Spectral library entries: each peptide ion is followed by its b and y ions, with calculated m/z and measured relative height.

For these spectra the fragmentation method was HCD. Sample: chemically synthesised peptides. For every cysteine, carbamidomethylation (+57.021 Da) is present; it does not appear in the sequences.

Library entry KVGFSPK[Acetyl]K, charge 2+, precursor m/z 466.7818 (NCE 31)
147.11	16 (y1);
228.17	9 (b2);
285.19	2 (b3);
317.22	11 (y2);
414.27	58 (y3);
501.30	21 (y4);
519.29	2 (b5);
616.35	2 (b6);
648.37	5 (y5);
705.39	100 (y6);
786.45	9 (b7);
804.46	53 (y7)

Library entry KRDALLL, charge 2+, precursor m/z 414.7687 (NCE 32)
132.10	28 (y1);
245.19	13 (y2);
285.20	3 (b2);
292.68	18 (b5++);
349.22	8 (b6++);
400.23	4 (b3);
471.27	14 (b4);
584.35	100 (b5);
697.44	34 (b6)

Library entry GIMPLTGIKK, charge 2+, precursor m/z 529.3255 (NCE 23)
147.11	4 (y1);
171.11	15 (b2);
275.21	2 (y2);
302.15	12 (b3);
378.75	22 (y7++);
444.27	59 (y8++);
445.31	2 (y4);
512.29	2 (b5);
546.36	3 (y5);
613.34	1 (b6);
659.45	3 (y6);
756.50	100 (y7);
783.44	2 (b8);
887.54	24 (y8)

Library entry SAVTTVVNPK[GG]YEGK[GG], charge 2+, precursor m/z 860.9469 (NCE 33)
159.08	17 (b2);
258.14	22 (b3);
261.16	13 (y1);
318.18	18 (y2);
359.19	11 (b4);
447.22	4 (y3);
460.24	7 (b5);
559.31	7 (b6);
610.28	19 (y4);
658.38	2 (b7);
817.43	2 (y13++);
852.42	9 (y5);
949.47	100 (y6);
1063.52	29 (y7);
1162.59	26 (y8);
1261.65	8 (y9);
1362.70	6 (y10);
1463.75	4 (y11)

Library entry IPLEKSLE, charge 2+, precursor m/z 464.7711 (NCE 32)
148.06	13 (y1);
211.14	13 (b2);
261.14	2 (y2);
334.70	6 (b6++);
408.23	100 (y7++);
476.27	12 (y4);
605.31	25 (y5);
668.40	9 (b6);
718.40	30 (y6);
815.45	23 (y7)

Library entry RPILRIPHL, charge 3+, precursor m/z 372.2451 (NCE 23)
132.10	19 (y1);
269.16	4 (y2);
318.72	9 (b5++);
366.21	2 (y3);
367.25	4 (b3);
375.26	11 (b6++);
423.79	48 (b7++);
479.81	8 (y8++);
492.32	100 (b8++);
958.62	2 (y8)

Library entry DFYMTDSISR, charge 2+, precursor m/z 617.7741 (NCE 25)
175.12	9 (y1);
262.15	8 (y2);
263.10	59 (b2);
426.17	45 (b3);
462.27	16 (y4);
486.73	19 (y8++);
557.21	4 (b4);
560.26	2 (y9++);
577.29	30 (y5);
658.25	2 (b5);
678.34	98 (y6);
809.38	100 (y7);
972.45	85 (y8)

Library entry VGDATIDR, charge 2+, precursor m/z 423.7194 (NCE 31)
157.10	18 (b2);
175.12	24 (y1);
272.12	16 (b3);
290.15	5 (y2);
403.23	11 (y3);
504.28	28 (y4);
557.29	3 (b6);
575.31	47 (y5);
672.32	2 (b7);
690.34	38 (y6);
747.36	100 (y7)

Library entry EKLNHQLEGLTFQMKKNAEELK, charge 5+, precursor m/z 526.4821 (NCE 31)
147.11	63 (y1);
243.14	11 (b4++);
258.14	6 (b2);
260.20	68 (y2);
364.20	4 (y9+++);
371.23	17 (b3);
375.70	11 (b6++);
389.24	15 (y3);
406.89	6 (y10+++);
416.23	11 (y7++);
432.24	5 (b7++);
455.91	23 (y11+++);
480.28	27 (y8++);
489.59	22 (y12+++);
496.76	7 (b8++);
518.28	16 (y4);
525.27	42 (b9++);
527.29	100 (y13+++);
545.80	64 (y9++);
546.30	53 (y14+++);
581.81	26 (b10++);
589.32	30 (y5);
609.83	59 (y10++);
622.33	14 (b5);
627.00	6 (y16+++);
632.34	21 (b11++);
669.69	9 (y17+++);
683.36	67 (y11++);
703.36	19 (y6);
704.37	9 (b18+++);
715.38	4 (y18+++);
733.89	49 (y12++);
750.39	4 (b6);
790.43	5 (y13++);
818.94	25 (y14++);
831.46	20 (y7);
883.46	10 (y15++);
959.55	7 (y8);
1049.54	6 (b9);
1090.59	6 (y9)

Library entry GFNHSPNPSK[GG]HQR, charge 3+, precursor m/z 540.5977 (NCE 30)
303.18	20 (y2);
433.73	100 (y6++);
440.24	59 (y3);
456.20	29 (b4);
539.28	37 (y8++);
543.23	21 (b5);
582.80	84 (y9++);
651.33	32 (y10++);
682.37	33 (y4);
708.35	30 (y11++);
754.33	39 (b7);
769.41	28 (y5);
866.46	47 (y6);
1077.55	24 (y8)

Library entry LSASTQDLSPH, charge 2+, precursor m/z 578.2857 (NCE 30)
156.08	28 (y1);
201.12	4 (b2);
253.13	100 (y2);
340.16	39 (y3);
348.67	2 (y6++);
453.25	17 (y4);
460.24	2 (b5);
568.27	30 (y5);
696.33	18 (y6);
703.33	3 (b7)

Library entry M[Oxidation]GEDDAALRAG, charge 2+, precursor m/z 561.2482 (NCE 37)
147.08	3 (y2);
205.06	40 (b2);
303.18	22 (y3);
334.11	21 (b3);
416.26	38 (y4);
449.13	7 (b4);
487.30	65 (y5);
558.34	100 (y6);
673.36	57 (y7);
788.39	98 (y8);
917.43	32 (y9);
974.45	48 (y10)